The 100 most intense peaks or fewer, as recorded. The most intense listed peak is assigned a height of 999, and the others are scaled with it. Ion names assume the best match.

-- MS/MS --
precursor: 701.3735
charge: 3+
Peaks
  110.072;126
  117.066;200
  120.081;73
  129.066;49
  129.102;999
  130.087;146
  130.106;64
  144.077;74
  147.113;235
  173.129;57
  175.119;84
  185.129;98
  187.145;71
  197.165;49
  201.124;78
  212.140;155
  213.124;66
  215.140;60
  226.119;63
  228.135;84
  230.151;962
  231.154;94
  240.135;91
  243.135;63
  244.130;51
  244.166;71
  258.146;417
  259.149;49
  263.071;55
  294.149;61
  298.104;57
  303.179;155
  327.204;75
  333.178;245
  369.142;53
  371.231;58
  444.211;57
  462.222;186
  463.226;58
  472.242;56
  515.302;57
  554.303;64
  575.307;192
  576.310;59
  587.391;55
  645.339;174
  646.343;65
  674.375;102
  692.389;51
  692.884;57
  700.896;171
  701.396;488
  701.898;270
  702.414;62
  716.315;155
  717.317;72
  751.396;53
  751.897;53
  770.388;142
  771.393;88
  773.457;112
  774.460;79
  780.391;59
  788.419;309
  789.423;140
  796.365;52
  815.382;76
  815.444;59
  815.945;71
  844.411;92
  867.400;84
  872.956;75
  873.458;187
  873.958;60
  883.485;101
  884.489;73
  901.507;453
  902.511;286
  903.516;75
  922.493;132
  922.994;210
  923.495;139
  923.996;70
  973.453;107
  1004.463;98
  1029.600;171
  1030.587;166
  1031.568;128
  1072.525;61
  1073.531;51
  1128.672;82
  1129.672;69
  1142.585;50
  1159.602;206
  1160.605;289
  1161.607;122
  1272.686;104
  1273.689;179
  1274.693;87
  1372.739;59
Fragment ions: nothing assigned
Match: no confident match

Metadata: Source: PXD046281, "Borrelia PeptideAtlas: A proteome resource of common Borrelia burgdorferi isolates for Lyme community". The sample was taken from Borreliella burgdorferi.